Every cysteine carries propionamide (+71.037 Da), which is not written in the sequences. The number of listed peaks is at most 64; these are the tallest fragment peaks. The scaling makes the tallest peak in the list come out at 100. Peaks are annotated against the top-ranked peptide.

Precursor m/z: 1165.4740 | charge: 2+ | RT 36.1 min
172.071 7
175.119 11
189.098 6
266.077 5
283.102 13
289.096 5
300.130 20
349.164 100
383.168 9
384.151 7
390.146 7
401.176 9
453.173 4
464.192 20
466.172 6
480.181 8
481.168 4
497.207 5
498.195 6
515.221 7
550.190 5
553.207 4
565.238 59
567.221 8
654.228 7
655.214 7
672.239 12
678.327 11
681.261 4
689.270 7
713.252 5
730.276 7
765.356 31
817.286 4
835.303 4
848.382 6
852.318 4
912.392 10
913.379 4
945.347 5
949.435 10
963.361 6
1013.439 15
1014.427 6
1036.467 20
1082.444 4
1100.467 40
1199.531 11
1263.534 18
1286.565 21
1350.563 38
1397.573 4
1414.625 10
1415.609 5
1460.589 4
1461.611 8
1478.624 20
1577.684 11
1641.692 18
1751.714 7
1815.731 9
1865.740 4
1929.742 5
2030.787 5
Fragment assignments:
349.164 → y2
565.238 → y4
1100.467 → y9
1350.563 → y11
765.356 → y6
1286.565 → y11-CH4SO
300.130 → b3
1036.467 → y9-CH4SO
1478.624 → y12
464.192 → y3
1641.692 → y13
1263.534 → y10
1013.439 → y8
283.102 → b3-NH3
672.239 → b6-NH3
175.119 → y1
1577.684 → y13-CH4SO
1199.531 → y10-CH4SO
678.327 → y5
1414.625 → y12-CH4SO
912.392 → y7
949.435 → y8-CH4SO
401.176 → b4
1815.731 → y14
383.168 → b4-H2O
1461.611 → y12-NH3
515.221 → b5
384.151 → b4-NH3
689.270 → b6
390.146 → TNC internal
172.071 → b2
498.195 → b5-NH3
466.172 → CYQ internal
963.361 → b8-NH3
289.096 → NC internal
497.207 → b5-H2O
553.207 → TNCY internal
835.303 → b7-NH3
Top candidate: NGQTNCYQSYSTM(+15.99)SITDCR (99%)
Chemical formula: C92H144N28O37S3
Matched intensity: 82%
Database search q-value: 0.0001
Protein match: Ribonuclease pancreatic (RNASE1, P61823)
Observed mass: 2328.933 Da
Order taken from the database: N1-G2

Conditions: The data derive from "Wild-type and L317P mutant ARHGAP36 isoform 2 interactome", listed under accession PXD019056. Species of origin: Mus musculus. Sample details: strain: NIH-3T3; material: fibroblast cells; treatment: retroviral transduction of ARHGAP36-LAP; time: 24 hours after transduction; medium: DMEM with 10% calf serum; extract: LAP tandem affinity purification (anti-GFP and S-protein beads), on-bead digest. The peptides come from proteins digested with trypsin.